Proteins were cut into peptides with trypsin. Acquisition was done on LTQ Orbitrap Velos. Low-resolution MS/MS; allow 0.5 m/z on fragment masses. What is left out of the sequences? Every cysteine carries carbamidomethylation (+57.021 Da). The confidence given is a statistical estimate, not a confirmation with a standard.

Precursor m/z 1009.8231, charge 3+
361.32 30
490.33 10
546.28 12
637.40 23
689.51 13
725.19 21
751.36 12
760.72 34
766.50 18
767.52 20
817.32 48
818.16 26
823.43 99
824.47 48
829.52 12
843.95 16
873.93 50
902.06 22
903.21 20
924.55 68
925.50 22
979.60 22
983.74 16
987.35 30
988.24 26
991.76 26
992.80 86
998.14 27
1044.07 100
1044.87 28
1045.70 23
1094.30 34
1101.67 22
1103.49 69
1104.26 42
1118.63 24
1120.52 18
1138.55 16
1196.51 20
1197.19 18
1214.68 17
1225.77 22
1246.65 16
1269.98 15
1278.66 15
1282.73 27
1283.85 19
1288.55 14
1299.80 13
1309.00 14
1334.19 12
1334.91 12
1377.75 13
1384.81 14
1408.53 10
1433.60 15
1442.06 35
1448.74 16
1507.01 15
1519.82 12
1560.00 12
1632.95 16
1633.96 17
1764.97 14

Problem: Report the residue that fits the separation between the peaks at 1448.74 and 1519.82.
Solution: gap=71.08; residue=alanine (A); residue mass=71.04

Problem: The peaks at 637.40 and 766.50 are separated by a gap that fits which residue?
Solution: Taking the difference yields 129.10, in agreement with glutamate (E), residue mass 129.04.

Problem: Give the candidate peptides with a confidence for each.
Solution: {"AVEM(+15.99)VDENTICVAAILGSTLTGEFEDVK": "99%"}

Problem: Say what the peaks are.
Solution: 361.32: y3, 490.33: y4, 546.28: b5, 637.40: y5, 760.72: b14^2, 766.50: y6, 817.32: b15^2, 823.43: y7, 824.47: y7+i, 902.06: b17^2, 924.55: y8, 925.50: y8+i, 1094.30: b21-H2O^2, 1101.67: b10-NH3, 1103.49: b21^2, 1118.63: b10, 1138.55: y10, 1196.51: b23^2, 1225.77: y11, 1269.98: b24^2, 1278.66: b11, 1282.73: y12, 1283.85: y12+i, 1334.19: b25^2, 1377.75: b12 or y13-H2O, 1448.74: b13, 1519.82: b14, 1632.95: b15 or y16-H2O, 1633.96: y16-NH3

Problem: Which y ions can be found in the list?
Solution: y3, y4, y5, y6, y7, y8, y10, y11 and y12.

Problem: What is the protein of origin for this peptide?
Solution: Uncharacterized protein (POPTR_012G039000v4, A0ACC0S467, Populus trichocarpa), residues 195 to 222 (shared; other genes: 3).